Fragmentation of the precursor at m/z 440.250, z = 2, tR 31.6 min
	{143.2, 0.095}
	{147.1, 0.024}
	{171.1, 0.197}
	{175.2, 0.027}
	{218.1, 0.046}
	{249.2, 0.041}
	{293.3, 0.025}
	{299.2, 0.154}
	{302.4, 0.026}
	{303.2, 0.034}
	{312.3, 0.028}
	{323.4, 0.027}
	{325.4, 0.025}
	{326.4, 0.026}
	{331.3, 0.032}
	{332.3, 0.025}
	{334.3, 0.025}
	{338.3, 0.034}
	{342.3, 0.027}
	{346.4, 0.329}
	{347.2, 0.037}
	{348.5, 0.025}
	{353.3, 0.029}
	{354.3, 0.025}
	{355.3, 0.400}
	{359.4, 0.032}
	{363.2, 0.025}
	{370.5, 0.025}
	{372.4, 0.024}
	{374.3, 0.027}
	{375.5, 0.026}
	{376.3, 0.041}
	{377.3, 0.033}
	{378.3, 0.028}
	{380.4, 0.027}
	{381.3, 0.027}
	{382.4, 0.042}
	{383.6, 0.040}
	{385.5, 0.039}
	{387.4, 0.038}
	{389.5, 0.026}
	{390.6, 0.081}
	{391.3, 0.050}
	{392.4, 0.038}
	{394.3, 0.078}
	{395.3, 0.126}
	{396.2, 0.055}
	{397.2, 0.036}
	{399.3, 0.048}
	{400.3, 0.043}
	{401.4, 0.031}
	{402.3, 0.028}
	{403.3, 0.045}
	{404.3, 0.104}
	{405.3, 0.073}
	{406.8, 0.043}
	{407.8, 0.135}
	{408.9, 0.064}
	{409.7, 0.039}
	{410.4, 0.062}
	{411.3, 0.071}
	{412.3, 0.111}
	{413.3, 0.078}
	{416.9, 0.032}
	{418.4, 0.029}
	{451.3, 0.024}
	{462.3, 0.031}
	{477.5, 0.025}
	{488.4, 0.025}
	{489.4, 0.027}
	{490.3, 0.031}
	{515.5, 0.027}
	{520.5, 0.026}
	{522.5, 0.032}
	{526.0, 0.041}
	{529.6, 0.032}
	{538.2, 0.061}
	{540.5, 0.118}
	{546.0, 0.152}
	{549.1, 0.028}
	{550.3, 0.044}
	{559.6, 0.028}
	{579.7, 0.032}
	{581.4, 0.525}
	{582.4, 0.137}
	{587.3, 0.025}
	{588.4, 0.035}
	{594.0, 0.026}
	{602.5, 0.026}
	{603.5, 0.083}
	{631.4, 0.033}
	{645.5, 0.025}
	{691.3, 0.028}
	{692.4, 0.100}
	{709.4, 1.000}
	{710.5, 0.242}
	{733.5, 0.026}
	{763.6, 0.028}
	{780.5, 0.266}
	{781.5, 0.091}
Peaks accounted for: y1 at 147.1; y2 at 218.1; y3 at 331.3; y4 at 418.4; y5 at 581.4; y6 at 709.4; y6 2+ at 355.3; y7 at 780.5; b2 at 171.1; b3 at 299.2; b4 at 462.3; b7 at 733.5; y6-NH3 at 692.4; y6-H2O 2+ at 346.4; a2 at 143.2; y5 13C at 582.4; y6 13C at 710.5; y7 13C at 781.5
Candidates:
1. VAQYSLAK | 99%
Formula: C40H66N10O12 | Theoretical neutral mass: 878.4862 Da | Share of listed intensity explained: 51% | Backbone bonds with an ion: 7 of 7 | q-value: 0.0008 | From protein: Flagellum attachment zone protein 3 (TCDM_03809, V5BSM8) | Position in protein: 300-307 | Protein's organism: Trypanosoma cruzi

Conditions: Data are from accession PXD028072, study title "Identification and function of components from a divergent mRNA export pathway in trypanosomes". Species of origin: Trypanosoma cruzi Dm28c. Conditions of this sample: strain: Dm28c; genotype: wild type. Protease for the digest: trypsin. The mass spectrometer used for acquisition was LTQ Orbitrap XL ETD. Fragment tolerance: 0.5 m/z.